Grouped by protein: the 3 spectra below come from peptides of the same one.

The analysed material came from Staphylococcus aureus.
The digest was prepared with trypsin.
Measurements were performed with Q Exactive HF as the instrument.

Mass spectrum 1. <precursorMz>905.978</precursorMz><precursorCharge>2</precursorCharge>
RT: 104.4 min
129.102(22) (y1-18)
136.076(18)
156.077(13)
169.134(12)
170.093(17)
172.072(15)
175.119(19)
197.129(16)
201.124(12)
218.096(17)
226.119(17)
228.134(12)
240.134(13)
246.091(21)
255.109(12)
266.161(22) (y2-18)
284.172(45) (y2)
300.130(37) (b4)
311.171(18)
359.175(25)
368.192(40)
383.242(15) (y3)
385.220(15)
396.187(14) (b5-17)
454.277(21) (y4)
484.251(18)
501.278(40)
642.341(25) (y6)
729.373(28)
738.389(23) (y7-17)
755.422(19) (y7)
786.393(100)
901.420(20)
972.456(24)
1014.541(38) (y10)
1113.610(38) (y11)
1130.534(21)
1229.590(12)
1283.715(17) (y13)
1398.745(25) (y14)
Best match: GANGIDGIVSTALGMAVHK, high
Probable second peptide in the scan: NMITGAAQM[Oxidation]DGGILVVSAADGPMPQTR (3+), giving y1 = 175.119, b2 = 246.091, b3 = 359.175, y4 = 501.278, y6 = 729.373, y7 = 786.393, y8 = 901.420, y9 = 972.456, y11 = 1130.534, y12 = 1229.590

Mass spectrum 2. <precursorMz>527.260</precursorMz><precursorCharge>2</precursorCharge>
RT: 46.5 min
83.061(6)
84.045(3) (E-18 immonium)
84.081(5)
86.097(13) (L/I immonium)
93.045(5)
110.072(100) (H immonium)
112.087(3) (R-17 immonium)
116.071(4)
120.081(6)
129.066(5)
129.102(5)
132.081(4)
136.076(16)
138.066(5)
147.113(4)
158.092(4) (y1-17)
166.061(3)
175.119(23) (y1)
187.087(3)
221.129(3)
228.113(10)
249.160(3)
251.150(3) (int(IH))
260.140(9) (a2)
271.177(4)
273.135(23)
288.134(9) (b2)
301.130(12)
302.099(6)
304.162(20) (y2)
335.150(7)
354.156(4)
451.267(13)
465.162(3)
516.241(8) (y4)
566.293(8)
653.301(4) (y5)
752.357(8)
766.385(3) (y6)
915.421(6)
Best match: TWIHPDER, high
Probable second peptide in the scan: HYADDYLR (2+), giving b2 = 301.130, y3 = 451.267, y4 = 566.293, y6 = 752.357, y7 = 915.421

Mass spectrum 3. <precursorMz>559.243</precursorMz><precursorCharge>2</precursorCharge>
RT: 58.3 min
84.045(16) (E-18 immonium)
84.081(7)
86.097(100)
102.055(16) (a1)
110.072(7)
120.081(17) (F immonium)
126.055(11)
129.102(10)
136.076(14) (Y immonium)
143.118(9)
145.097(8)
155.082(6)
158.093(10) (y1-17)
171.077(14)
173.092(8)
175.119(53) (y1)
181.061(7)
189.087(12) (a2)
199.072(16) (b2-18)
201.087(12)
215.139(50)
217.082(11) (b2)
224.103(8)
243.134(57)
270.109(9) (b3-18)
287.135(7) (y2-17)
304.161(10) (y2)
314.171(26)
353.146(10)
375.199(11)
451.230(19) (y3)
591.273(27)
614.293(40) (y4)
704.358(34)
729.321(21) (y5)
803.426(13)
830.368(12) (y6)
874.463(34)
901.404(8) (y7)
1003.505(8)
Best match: ESATDYFER, high
Probable second peptide in the scan: IEAVLSEAER (2+), giving b2 = 243.134, b3 = 314.171, y3 = 375.199, y5 = 591.273, y6 = 704.358, y7 = 803.426, y8 = 874.463, y9 = 1003.505

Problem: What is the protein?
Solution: 2-succinyl-5-enolpyruvyl-6-hydroxy-3-cyclohexene-1-carboxylate synthase (menD, Q99V50).

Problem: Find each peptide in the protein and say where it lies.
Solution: TWIHPDER (50-57), GANGIDGIVSTALGMAVHK (412-430), ESATDYFER (478-486).

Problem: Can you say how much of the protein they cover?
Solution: Residues covered: 36; residues in the protein: 557; coverage: 6%.